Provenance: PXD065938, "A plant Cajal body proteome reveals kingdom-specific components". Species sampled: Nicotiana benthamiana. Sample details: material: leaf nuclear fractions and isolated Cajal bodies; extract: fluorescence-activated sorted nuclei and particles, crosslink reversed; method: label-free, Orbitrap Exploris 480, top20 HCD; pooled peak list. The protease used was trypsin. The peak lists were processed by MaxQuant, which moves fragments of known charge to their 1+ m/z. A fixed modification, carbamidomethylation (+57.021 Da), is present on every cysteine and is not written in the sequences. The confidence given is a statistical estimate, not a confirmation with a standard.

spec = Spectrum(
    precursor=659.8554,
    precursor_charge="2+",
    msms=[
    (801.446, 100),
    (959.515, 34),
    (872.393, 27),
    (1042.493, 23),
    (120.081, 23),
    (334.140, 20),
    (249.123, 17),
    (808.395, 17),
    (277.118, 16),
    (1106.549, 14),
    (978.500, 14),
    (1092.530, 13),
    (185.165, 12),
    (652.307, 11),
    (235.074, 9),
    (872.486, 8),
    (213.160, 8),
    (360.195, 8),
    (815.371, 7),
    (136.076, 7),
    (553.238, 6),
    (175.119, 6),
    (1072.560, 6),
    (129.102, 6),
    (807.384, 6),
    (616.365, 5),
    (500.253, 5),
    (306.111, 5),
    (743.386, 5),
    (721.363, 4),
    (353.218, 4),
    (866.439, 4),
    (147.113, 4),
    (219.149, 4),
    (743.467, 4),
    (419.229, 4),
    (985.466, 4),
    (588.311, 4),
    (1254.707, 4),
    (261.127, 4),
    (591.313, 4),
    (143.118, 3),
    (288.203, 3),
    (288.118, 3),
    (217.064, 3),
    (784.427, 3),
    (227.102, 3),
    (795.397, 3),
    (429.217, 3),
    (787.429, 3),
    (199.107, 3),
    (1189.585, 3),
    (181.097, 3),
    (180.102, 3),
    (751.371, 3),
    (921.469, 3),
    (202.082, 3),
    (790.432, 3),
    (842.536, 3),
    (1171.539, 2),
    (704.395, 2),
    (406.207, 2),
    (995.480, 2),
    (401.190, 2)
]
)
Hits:
1. VLM[Oxidation]SAPLSSELR - 99%
Monoisotopic mass: 1317.6962 Da
Share of listed intensity explained: 39%
Bonds covered: 8 of 11
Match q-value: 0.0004
Protein match: 60S ribosomal protein L26-1-like (LOC104247637, A0A1U7YD17)
Observed mass: 1317.696 Da
Order not shown by the fragments: V1-L2, S8-E10
Identified fragments:
y1: 175.119
a2: 185.165
b2: 213.160
y2: 288.203
internal M[Oxidation]SA: 306.111
b3: 360.195
b4-H2O: 429.217
b5-H2O: 500.253
y5: 591.313
y6: 704.395
y7: 801.446
y8: 872.486
y9: 959.515
y10: 1106.549